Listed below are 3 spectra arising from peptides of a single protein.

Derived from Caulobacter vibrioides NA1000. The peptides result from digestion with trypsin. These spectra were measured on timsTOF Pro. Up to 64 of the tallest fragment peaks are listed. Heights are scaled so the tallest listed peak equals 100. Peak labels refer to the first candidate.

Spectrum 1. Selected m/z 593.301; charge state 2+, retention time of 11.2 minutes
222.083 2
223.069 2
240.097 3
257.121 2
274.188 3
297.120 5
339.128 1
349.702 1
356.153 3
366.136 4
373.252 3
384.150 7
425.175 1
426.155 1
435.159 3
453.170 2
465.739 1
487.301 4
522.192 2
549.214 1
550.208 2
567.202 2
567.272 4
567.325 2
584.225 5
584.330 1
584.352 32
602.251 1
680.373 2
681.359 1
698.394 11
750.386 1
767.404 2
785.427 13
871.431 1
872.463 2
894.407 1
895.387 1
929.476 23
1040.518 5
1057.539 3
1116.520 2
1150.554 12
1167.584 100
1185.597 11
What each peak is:
584.352: y5
929.476: y9
785.427: y7
1185.597: p
698.394: y6
384.150: b4-NH3
297.120: b3-NH3
1040.518: y10-NH3
487.301: y4
240.097: b2-NH3
274.188: y2
1057.539: y10
373.252: y3
872.463: y8
767.404: y7-H2O
567.325: y5-NH3
257.121: b2
894.407: b9-H2O
349.702: y6^2
602.251: b6
681.359: y6-NH3
895.387: b9-NH3
Matches:
- QQGSSNPNVVR: high

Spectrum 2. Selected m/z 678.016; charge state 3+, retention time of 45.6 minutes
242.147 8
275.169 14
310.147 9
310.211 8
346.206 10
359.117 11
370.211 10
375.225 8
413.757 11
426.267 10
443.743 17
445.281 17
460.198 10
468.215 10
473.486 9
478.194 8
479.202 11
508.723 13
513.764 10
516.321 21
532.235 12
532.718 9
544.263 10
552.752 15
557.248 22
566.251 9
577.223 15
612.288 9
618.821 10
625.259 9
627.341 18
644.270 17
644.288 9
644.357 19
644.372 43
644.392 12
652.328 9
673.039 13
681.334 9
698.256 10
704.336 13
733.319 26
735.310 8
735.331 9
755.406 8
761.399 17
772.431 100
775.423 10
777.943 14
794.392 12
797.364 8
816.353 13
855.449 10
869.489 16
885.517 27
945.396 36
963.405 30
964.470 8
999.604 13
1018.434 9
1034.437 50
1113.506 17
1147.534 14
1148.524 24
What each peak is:
772.431: y8
1034.437: b10
644.372: y7
945.396: b9-H2O
963.405: b9
885.517: y9
733.319: b7
516.321: y6
627.341: y7-NH3
445.281: y5
644.270: b6-H2O
1147.534: b11
275.169: y3
777.943: y16^2
816.353: b8-H2O
370.211: LQQ internal
346.206: y4
478.194: b4
755.406: y8-NH3
Matches:
- FDQSPSATEALLQQAVAAGK: high

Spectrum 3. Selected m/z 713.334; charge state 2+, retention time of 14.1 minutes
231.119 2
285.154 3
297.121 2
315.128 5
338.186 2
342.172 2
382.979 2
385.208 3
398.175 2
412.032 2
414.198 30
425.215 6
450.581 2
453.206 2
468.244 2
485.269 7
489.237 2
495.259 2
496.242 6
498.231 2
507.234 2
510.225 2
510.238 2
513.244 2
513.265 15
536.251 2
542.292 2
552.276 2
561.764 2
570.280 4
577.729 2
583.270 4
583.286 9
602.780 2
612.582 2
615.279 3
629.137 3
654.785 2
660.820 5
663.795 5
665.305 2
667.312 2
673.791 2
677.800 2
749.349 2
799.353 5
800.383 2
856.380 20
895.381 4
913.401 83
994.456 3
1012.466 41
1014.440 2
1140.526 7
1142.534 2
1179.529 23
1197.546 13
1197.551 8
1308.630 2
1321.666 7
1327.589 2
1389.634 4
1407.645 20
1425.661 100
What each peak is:
1425.661: p
913.401: y9
1012.466: y10
414.198: b4
1179.529: y12-H2O
856.380: y8
513.265: b5
583.286: y5
1197.551: y12
485.269: a5
1140.526: y11
496.242: b5-NH3
425.215: y3
315.128: EGQ internal
799.353: y7
663.795: y13^2
570.280: b6
895.381: y9-H2O
285.154: GQV internal
994.456: y10-H2O
495.259: b5-H2O
561.764: y11-H2O^2
297.121: EGQ-H2O internal
498.231: y10-NH3^2
552.276: b6-H2O
542.292: a6
338.186: y2
654.785: y13-H2O^2
Matches:
- VEGQVGGSEGTSYR: high

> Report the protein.
TonB-dependent outer membrane receptor (CCNA_01034, A0A0H3C8G9).

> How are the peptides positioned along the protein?
VEGQVGGSEGTSYR (282-295), QQGSSNPNVVR (881-891), FDQSPSATEALLQQAVAAGK (949-968).

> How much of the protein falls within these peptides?
4% (45 of 1094 residues).